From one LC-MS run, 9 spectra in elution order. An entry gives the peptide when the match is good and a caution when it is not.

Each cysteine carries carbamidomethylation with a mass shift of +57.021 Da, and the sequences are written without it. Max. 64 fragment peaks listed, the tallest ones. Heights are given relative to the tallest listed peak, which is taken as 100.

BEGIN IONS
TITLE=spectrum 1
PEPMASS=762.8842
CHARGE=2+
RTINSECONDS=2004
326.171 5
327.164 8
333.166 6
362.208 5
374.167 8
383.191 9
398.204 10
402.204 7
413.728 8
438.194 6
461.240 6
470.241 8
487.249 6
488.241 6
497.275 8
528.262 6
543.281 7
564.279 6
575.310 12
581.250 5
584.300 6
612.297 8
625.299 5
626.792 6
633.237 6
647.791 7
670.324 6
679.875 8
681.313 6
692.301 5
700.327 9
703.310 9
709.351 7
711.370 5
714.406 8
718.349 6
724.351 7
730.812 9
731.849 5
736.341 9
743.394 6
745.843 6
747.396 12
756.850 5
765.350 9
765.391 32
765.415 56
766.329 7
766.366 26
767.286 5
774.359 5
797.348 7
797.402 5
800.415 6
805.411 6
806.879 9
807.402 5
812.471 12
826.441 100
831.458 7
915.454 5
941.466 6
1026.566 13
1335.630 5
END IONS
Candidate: GATSGPLDPPAGEISR 0.60; or another sequence or form 0.40
Ions assigned:
326.171 internal-PLD
374.167 b_5
383.191 internal-GPLD
413.728 y_8^2
487.249 y_4-NH3
584.300 b_7
681.313 b_8-H2O
711.370 y_7-H2O
826.441 y_8
941.466 y_9

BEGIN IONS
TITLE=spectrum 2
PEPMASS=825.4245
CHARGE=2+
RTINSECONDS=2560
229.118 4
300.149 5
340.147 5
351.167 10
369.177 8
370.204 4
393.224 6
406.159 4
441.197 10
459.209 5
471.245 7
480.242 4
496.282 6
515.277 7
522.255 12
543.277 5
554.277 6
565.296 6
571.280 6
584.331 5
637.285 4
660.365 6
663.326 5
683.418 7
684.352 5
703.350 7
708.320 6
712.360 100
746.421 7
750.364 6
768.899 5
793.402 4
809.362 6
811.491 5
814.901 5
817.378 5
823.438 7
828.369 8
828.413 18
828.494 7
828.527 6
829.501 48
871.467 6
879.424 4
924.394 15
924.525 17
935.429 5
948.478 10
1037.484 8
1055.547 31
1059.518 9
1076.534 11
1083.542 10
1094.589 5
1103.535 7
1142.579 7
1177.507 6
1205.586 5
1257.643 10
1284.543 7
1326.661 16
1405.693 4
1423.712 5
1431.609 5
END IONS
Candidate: [Acetyl]-ALPPSSPSPSSPSLQR 0.90
Monoisotopic mass: 1648.8420 Da
Ions assigned:
369.177 internal-PPSS
703.350 y_14-H2O^2
712.360 y_14^2
768.899 y_15^2
871.467 y_8
1055.547 y_10
1142.579 y_11
1326.661 y_13
1405.693 y_14-H2O
1423.712 y_14

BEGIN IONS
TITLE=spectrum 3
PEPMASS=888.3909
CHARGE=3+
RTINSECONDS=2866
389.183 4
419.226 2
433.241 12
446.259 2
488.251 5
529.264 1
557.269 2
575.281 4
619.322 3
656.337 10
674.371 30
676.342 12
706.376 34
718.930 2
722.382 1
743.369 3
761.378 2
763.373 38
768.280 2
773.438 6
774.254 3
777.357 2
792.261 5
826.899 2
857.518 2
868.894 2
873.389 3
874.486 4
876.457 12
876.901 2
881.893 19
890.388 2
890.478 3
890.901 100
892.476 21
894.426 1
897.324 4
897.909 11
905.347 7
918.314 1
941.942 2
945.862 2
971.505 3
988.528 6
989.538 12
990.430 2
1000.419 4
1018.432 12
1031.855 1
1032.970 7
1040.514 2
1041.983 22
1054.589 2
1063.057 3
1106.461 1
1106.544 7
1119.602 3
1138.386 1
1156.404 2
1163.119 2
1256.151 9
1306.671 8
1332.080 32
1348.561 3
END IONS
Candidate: VCNSCFEGDSFGTDVNTVPSTIEK 0.90
Monoisotopic mass: 2662.1527 Da
Ions assigned:
674.371 y_6
768.280 b_6
773.438 y_7
874.486 y_8
897.324 b_7
971.505 y_9-NH3
988.528 y_9
1138.386 b_10-H2O
1156.404 b_10
1332.080 p^2

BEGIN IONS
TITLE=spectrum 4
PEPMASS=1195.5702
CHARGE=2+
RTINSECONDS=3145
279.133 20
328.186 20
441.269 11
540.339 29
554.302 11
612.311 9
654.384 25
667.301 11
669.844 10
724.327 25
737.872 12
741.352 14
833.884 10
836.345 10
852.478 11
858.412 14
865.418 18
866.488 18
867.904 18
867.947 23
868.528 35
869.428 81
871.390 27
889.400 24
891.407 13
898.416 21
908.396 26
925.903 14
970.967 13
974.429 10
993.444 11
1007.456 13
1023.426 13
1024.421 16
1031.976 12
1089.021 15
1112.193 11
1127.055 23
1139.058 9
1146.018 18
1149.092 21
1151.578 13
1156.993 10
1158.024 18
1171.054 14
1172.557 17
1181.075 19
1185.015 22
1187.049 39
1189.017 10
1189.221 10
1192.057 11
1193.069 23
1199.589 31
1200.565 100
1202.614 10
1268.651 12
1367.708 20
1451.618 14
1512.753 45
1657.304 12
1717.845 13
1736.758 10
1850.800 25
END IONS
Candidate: DVLIVNPTSSNQVDPDFGESEK 0.90
Monoisotopic mass: 2389.1285 Da
Ions assigned:
328.186 b_3
441.269 b_4
540.339 b_5
654.384 b_6
852.478 b_8
908.396 y_8
925.903 y_17^2
1023.426 y_9
1024.421 y_9 M+1
1031.976 y_19^2
1187.049 p-NH3^2
1268.651 b_12
1367.708 b_13
1451.618 y_13
1736.758 y_16
1850.800 y_17

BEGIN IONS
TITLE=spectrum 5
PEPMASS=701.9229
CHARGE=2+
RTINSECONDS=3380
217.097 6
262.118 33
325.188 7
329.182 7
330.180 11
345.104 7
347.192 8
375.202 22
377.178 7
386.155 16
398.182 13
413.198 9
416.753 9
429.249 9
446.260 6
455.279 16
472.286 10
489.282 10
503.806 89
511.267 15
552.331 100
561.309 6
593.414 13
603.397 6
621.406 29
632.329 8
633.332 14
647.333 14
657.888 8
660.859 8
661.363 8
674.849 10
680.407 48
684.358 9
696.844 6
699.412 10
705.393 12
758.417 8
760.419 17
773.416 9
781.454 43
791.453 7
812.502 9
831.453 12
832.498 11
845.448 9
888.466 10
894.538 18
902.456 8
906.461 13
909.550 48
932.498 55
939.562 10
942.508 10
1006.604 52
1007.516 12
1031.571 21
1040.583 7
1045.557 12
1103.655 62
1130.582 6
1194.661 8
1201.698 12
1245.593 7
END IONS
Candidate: LSVPPPLNLPSLR 0.99
Monoisotopic mass: 1401.8344 Da
Ions assigned:
325.188 internal-PLN
455.279 y_8^2
472.286 y_4
503.806 y_9^2
552.331 y_10^2
699.412 y_6
812.502 y_7
909.550 y_8
1006.604 y_9
1103.655 y_10

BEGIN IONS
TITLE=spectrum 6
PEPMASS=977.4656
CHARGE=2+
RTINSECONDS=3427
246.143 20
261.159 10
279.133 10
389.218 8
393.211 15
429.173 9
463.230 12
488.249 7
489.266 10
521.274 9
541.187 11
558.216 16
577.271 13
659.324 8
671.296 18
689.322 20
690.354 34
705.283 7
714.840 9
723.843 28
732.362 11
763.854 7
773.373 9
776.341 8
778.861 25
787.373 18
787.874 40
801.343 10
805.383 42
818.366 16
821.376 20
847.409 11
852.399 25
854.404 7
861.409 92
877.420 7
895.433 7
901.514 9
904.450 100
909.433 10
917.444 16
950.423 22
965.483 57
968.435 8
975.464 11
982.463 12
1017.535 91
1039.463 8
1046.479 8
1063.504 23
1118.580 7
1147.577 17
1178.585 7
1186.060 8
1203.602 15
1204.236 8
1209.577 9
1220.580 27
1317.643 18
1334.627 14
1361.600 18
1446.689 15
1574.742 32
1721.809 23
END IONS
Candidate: FVIEMNPSFISDDTPNK 0.90
Monoisotopic mass: 1952.9190 Da
Ions assigned:
261.159 y_2
489.266 b_4
671.296 y_6-H2O
689.322 y_6
776.341 y_7
854.404 y_15^2
895.433 y_16-NH3^2
1178.585 b_10
1220.580 y_11
1334.627 y_12

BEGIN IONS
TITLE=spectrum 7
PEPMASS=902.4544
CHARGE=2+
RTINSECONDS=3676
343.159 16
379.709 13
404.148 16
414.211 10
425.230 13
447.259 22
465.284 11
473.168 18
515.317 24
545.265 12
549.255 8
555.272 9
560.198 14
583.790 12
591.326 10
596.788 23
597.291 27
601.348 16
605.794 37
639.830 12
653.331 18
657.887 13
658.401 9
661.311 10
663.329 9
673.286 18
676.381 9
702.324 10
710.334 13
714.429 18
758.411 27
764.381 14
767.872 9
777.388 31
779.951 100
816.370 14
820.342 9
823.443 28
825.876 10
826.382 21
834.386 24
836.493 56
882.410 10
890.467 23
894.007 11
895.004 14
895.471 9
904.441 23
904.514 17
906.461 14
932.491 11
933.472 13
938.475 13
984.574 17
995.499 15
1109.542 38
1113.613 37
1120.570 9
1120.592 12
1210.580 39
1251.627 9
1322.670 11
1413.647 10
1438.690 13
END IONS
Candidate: [Acetyl]-METSSIEINELPVATK 0.90
Monoisotopic mass: 1802.8972 Da
Ions assigned:
404.148 b_3
473.168 b_4-H2O
515.317 y_5
560.198 b_5-H2O
673.286 b_6-H2O
820.342 b_7
984.574 y_9
1113.613 y_10

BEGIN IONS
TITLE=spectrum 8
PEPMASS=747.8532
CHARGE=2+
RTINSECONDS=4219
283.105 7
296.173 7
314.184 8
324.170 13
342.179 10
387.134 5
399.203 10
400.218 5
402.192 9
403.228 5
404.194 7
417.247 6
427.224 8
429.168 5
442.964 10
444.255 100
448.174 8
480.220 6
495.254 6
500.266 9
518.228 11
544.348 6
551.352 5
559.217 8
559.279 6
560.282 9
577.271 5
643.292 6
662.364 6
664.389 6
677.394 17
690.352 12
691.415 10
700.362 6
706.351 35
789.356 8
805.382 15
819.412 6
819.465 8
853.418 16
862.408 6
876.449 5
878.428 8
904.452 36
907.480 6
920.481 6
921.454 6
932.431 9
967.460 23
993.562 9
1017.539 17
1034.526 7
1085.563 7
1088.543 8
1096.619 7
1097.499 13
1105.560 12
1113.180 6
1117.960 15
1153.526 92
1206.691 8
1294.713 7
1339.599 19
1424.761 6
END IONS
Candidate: NGAVDASPVQMYSR 0.60; or another sequence or form 0.40
Ions assigned:
314.184 a_4
324.170 b_4-H2O
342.179 b_4
577.271 y_10^2
862.408 y_7-H2O
921.454 b_10-H2O
967.460 y_8
1153.526 y_10

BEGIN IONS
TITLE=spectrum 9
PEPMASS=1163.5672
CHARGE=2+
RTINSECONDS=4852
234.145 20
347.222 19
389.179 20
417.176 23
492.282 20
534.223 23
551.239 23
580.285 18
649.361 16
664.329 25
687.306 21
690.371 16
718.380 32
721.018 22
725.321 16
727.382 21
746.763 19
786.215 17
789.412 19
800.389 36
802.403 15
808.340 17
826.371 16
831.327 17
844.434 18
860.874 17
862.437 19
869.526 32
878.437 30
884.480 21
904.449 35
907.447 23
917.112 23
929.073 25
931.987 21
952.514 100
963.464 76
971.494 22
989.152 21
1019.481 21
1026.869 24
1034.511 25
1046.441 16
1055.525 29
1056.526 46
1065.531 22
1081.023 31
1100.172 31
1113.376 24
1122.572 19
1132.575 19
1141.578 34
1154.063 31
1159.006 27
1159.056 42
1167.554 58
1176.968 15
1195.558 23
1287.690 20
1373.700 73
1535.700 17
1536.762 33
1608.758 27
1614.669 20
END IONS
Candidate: TAGDFLLADQVETMWETAISK 0.90
Monoisotopic mass: 2325.1199 Da
Ions assigned:
234.145 y_2
347.222 y_3
718.380 b_7
789.412 b_8
904.449 b_9
1195.558 y_10
1608.758 y_14

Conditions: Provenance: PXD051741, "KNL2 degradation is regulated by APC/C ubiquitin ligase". Source species: Arabidopsis thaliana. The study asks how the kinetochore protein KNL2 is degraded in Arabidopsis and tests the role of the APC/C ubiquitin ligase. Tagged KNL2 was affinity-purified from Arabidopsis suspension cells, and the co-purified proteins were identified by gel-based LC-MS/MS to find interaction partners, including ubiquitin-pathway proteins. Sample conditions: extract: IgG bead affinity purification, in-gel tryptic digest. The digestion used trypsin. Spectra from maXis.